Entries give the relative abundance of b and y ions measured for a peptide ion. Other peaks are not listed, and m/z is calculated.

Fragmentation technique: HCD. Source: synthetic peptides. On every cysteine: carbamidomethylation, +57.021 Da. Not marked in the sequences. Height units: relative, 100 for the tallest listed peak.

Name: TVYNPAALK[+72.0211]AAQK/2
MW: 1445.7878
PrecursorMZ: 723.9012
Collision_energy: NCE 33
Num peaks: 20
147.1128 16 y1
201.1234 41 b2
275.1714 4 y2
346.2085 6 y3
364.1867 10 b3
365.7265 1 y6²⁺
401.2451 1 y7²⁺
417.2456 16 y4
478.2296 4 b4
485.2900 32 y9²⁺
542.3115 1 y10²⁺
617.3617 21 y5
717.3566 3 b7
730.4457 18 y6
801.4828 26 y7
830.4407 2 b8
872.5200 15 y8
969.5728 100 y9
1083.6157 18 y10
1246.6790 19 y11

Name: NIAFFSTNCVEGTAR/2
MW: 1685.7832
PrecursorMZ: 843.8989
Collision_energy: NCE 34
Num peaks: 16
175.1190 39 y1
228.1343 100 b2
246.1561 8 y2
299.1714 67 b3
347.2037 3 y3
404.2252 29 y4
446.2398 3 b4
533.2678 10 y5
632.3362 11 y6
792.3669 11 y7
906.4098 12 y8
1007.4575 13 y9
1094.4895 35 y10
1241.5579 23 y11
1388.6263 26 y12
1459.6635 4 y13

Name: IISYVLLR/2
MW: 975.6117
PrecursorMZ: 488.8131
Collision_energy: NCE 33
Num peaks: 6
175.1190 100 y1
227.1754 81 b2
288.2030 18 y2
314.2074 51 b3
477.2708 7 b4
576.3392 18 b5

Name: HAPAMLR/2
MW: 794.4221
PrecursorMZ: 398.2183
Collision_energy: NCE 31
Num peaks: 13
175.1190 14 y1
209.1033 83 b2
254.6205 1 b5²⁺
288.2030 1 y2
294.1703 5 y5²⁺
306.1561 1 b3
329.6889 1 y6²⁺
377.1932 2 b4
490.2806 2 y4
508.2337 3 b5
587.3334 100 y5
621.3177 1 b6
658.3705 20 y6

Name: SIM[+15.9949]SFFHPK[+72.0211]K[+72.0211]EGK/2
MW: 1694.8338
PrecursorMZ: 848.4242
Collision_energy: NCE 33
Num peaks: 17
147.1128 19 y1
201.1234 29 b2
204.1343 30 y2
333.1768 10 y3
348.1588 9 b3
533.2930 19 y4
631.3324 8 y9²⁺
674.8484 10 y10²⁺
733.4091 9 y5
748.3661 32 y11²⁺
830.4618 100 y6
866.3865 12 b7
967.5207 27 y7
1114.5891 34 y8
1261.6576 13 y9
1348.6896 27 y10
1495.7250 8 y11

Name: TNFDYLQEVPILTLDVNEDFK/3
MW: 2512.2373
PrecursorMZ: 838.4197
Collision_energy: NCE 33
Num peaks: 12
147.1128 87 y1
216.0979 77 b2
294.1812 40 y2
409.2082 19 y3
652.2937 37 y5
751.3621 58 y6
866.3890 100 y7
979.4731 43 y8
1011.4418 47 b8
1080.5208 77 y9
1193.6049 76 y10
1403.7417 59 y12

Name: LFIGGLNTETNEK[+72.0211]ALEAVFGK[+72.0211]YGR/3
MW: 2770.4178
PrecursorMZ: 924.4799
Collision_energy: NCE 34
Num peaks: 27
175.1190 14 y1
232.1404 17 y2
261.1598 28 b2
374.2438 7 b3
395.2037 24 y3
400.2085 4 y6²⁺
431.2653 2 b4
488.2867 7 b5
595.3198 16 y4
601.3708 5 b6
652.3413 82 y5
715.4138 4 b7
745.3803 7 b13²⁺
780.8989 6 b14²⁺
799.4097 100 y6
816.4614 5 b8
898.4781 50 y7
945.5040 7 b9
969.5153 60 y8
1098.5579 47 y9
1160.5946 4 b11
1211.6418 30 y10
1282.6790 24 y11
1289.6372 19 b12
1482.7950 3 y12
1489.7533 3 b13
1560.7904 5 b14